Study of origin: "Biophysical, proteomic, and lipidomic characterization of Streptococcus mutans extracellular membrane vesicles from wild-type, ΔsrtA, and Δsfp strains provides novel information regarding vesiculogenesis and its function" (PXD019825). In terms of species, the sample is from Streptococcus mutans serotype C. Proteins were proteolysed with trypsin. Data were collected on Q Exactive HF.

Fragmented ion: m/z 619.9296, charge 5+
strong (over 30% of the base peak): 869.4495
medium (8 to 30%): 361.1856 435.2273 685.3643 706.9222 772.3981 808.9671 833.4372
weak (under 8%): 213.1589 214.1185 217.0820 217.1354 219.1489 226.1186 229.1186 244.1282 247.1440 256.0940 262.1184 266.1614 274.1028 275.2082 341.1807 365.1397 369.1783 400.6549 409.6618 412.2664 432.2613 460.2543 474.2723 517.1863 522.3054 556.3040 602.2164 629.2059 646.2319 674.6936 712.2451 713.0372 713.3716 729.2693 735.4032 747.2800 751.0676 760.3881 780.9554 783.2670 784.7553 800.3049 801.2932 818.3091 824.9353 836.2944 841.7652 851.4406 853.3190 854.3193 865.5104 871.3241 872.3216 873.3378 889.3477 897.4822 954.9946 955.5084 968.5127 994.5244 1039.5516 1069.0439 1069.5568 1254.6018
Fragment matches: y2 = 275.2082; y3 = 412.2664; y14^2 = 833.4372; y15^2 = 897.4822; y16^2 = 954.9946; y17^3 = 674.6936; y18^2 = 1069.0439; y18^3 = 713.0372; y22^3 = 841.7652; b2 = 247.1440; b3 = 361.1856; b4 = 460.2543; b5-NH3 = 556.3040; a2 = 219.1489; a4 = 432.2613; y18^3 13C = 713.3716
Candidates, best first:
- VFNVLGDTIDLDKPFAEDAERQPIHKK, probable, 90%
Formula: C139H219N37O43; Calculated monoisotopic mass: 3094.6087 Da; Precursor error: +0.9 ppm; Explained intensity: 17%; Bond coverage: 11 of 26; Protein: ATP synthase subunit beta (atpD, P95789); Protein positions: 92-118; Neutral mass: 3094.612 Da; Order not fixed by the main ion series: V1-F2, G6-I9, P14-I24
Likely interfering peptide: TDDNAETAAVPSYSFIR [z=3] - b2 = 217.0820; b5 = 517.1863; y4 = 522.3054; b6 = 646.2319; y5 = 685.3643; b7 = 747.2800; y6 = 772.3981; b8 = 818.3091; y7 = 869.4495; b9 = 889.3477; y8 = 968.5127; y9 = 1039.5516